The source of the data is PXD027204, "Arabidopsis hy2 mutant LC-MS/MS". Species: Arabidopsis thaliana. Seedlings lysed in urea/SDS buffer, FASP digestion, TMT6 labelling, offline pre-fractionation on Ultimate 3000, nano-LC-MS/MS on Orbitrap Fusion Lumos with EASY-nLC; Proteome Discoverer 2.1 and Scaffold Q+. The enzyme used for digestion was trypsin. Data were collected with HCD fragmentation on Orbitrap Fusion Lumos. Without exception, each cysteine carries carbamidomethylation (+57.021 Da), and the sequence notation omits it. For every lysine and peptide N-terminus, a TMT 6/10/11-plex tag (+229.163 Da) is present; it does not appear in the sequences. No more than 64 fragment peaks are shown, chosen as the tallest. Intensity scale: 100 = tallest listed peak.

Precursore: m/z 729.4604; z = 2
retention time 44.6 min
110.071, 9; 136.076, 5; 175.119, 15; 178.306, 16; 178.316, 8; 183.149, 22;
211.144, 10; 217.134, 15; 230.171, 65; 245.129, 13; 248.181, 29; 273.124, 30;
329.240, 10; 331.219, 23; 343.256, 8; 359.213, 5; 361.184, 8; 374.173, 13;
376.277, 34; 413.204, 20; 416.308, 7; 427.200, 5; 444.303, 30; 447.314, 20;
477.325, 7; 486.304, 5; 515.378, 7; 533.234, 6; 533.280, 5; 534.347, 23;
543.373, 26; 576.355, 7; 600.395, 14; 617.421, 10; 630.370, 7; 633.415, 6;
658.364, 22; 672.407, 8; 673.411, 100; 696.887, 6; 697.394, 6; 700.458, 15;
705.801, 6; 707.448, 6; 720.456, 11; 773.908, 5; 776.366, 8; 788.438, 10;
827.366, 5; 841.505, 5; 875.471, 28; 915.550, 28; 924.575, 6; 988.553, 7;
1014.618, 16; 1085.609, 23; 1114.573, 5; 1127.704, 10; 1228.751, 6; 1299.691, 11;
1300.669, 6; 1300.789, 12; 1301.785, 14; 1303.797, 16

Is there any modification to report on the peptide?
No modifications to list.

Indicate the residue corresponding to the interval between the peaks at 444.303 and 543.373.
The residue mass of valine (V) is 99.068, which matches the gap of 99.070.

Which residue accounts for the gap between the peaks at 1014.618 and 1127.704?
The spacing comes out at 113.086. That corresponds to leucine or isoleucine (L/I), residue mass 113.084.

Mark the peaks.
{"376.277": "y1", "477.325": "y2", "534.347": "y3", "633.415": "y4", "915.550": "y7", "1014.618": "y8", "1127.704": "y9", "331.219": "b1", "444.303": "b2", "543.373": "b3", "600.395": "b4", "924.575": "b7", "841.505": "y6-NH3", "416.308": "a2", "515.378": "a3", "720.456": "precursor-H2O++", "230.171": "tag ion"}

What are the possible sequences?
TLVGQPVGTK (99%)

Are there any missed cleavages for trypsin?
Zero.

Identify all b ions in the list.
b1, b2, b3, b4 and b7.

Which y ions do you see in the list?
y1, y2, y3, y4, y7, y8 and y9.